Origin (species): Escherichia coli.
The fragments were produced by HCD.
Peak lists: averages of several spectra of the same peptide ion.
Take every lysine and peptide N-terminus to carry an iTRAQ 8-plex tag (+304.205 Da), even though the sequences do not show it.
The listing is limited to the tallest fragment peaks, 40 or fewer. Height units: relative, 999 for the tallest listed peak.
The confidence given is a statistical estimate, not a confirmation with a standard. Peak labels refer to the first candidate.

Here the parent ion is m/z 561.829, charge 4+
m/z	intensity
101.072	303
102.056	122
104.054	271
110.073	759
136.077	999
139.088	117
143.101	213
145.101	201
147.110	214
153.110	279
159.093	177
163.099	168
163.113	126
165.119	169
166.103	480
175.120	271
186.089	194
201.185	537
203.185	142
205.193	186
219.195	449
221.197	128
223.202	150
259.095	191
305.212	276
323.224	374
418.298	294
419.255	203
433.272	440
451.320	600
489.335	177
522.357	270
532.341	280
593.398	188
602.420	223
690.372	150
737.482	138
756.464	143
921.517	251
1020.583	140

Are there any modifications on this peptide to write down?
No, nothing to report.

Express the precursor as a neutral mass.
2243.287 Da, i.e. (m/z − 1.00728) × 4.

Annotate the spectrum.
451.320	y1 +K
522.357	y2 +A
593.398	y3 +A
756.464	y4 +Y
433.272	b1 +Q
532.341	b2 +V
921.517	b6
1020.583	b7 +V
101.072	imm(Q)
136.077	imm(Y)
305.212	whole tag

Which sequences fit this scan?
QVFGGQVVGQALYAAK
How sure: 0.99
Lower-ranked matches: none in contention